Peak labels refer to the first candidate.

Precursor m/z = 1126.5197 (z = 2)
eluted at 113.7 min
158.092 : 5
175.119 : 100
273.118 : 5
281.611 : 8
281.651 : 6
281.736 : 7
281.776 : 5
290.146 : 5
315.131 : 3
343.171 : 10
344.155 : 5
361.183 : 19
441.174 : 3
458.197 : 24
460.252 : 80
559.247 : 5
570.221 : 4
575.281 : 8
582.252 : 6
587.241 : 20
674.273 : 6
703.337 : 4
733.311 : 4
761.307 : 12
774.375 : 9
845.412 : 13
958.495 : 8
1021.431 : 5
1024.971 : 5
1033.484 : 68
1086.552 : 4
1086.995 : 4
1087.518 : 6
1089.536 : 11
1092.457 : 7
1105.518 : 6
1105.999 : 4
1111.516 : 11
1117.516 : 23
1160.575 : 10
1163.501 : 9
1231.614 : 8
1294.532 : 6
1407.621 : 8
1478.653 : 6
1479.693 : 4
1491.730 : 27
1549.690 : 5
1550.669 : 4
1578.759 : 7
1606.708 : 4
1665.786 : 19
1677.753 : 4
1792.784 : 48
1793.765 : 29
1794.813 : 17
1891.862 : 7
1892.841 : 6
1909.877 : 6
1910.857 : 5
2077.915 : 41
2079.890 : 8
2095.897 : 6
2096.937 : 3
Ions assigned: 175.119 (y1 +R), 290.146 (y2 +D), 361.183 (y3 +A), 460.252 (y4 +V), 575.281 (y5 +D), 703.337 (y6 +Q), 774.375 (y7 +A), 845.412 (y8 +A), 958.495 (y9 +L), 1089.536 (y10 +M), 1160.575 (y11 +A), 1231.614 (y12 +A), 1491.730 (y14 +PY), 1578.759 (y15 +S), 1665.786 (y16 +S), 1909.877 (y18 +DE), 1033.484 (y19(2+) +R), 343.171 (b3 +ADR), 458.197 (b4 +D), 587.241 (b5 +E), 674.273 (b6 +S), 761.307 (b7 +S), 1021.431 (b9 +PY), 1092.457 (b10 +A), 1163.501 (b11 +A), 582.252 (b11(2+)), 1294.532 (b12 +M), 1407.621 (b13 +L), 1478.653 (b14 +A), 1549.690 (b15 +A), 1677.753 (b16 +Q), 1792.784 (b17 +D), 1891.862 (b18 +V), 2077.915 (b20 +AD), 158.092 (y1-17), 273.118 (y2-17), 344.155 (y3-17), 1892.841 (y18-17), 1024.971 (y19-17(2+)), 441.174 (b4-17), 570.221 (b5-17), 559.247 (a5), 733.311 (a7), 1117.516 (precursor-18(2+)), 315.131 (internal AQD)
Rank 1: ADRDESSPYAAMLAAQDVADR
Est. probability: 99%
Modifications: none
Elemental formula: C92H146N28O36S
Share of listed intensity explained: 83%
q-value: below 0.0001
Source protein: Small ribosomal subunit protein uS11 (rps-14, P48150)
Precursor neutral mass: 2251.025 Da
Order taken from the database: A1-D2, P8-Y9

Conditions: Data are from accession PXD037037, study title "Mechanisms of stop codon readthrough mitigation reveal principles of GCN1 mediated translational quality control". The study covers Caenorhabditis elegans and Homo sapiens. Protease: trypsin. How were the spectra acquired? On Q Exactive HF, using HCD.